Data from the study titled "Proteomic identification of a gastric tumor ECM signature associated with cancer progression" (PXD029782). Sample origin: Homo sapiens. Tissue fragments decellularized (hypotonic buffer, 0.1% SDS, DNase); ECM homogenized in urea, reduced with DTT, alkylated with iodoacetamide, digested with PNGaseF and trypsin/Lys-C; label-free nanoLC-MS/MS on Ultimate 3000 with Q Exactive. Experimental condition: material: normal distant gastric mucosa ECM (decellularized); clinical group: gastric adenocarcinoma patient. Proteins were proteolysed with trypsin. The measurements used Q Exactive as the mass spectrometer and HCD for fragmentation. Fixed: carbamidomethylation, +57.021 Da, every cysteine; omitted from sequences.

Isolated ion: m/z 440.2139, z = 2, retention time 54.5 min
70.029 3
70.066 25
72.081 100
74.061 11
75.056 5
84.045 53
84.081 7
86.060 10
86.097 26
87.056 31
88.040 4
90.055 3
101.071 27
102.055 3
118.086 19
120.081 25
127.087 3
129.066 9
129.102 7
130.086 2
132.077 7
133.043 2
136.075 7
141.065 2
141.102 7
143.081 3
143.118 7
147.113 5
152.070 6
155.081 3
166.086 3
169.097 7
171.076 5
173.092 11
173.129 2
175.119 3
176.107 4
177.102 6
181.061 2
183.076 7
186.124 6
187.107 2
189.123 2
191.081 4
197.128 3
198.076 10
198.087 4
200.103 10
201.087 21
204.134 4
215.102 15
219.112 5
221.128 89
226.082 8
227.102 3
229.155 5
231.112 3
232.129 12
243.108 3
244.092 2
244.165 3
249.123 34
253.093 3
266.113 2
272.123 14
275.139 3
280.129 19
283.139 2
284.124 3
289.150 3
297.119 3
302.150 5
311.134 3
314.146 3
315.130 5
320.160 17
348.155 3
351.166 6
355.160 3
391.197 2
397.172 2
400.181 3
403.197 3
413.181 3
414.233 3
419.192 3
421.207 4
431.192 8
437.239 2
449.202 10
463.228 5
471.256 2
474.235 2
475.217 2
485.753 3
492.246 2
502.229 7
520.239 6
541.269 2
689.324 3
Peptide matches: {"TFAEAQNV": 0.99}
Mods: none; Calculated monoisotopic mass: 878.4134 Da; Mass error: -0.2 ppm; Bond coverage: 6 of 7; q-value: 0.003; Organism: Homo sapiens; Termini: one end was not made by the enzyme
Marked peaks:
m/z 72.081: imm(V)
m/z 74.061: a1+
m/z 84.045: imm(E-H2O)
m/z 87.056: imm(N)
m/z 101.071: imm(Q)
m/z 102.055: imm(E)
m/z 118.086: y1+
m/z 120.081: imm(F)
m/z 173.092: int AE-CO
m/z 183.076: int AE-H2O
m/z 200.103: int AQ
m/z 201.087: int AE
m/z 215.102: y2-NH3+
m/z 219.112: int FA
m/z 221.128: a2+
m/z 231.112: b2-H2O+
m/z 232.129: y2+
m/z 243.108: int QN
m/z 249.123: b2+
m/z 272.123: int AEA
m/z 302.150: b3-H2O+
m/z 314.146: int AQN
m/z 320.160: b3+
m/z 348.155: int FAE
m/z 400.181: int AEAQ
m/z 419.192: int FAEA
m/z 421.207: a4+
m/z 431.192: b4-H2O+
m/z 449.202: b4+
m/z 492.246: a5+
m/z 502.229: b5-H2O+
m/z 520.239: b5+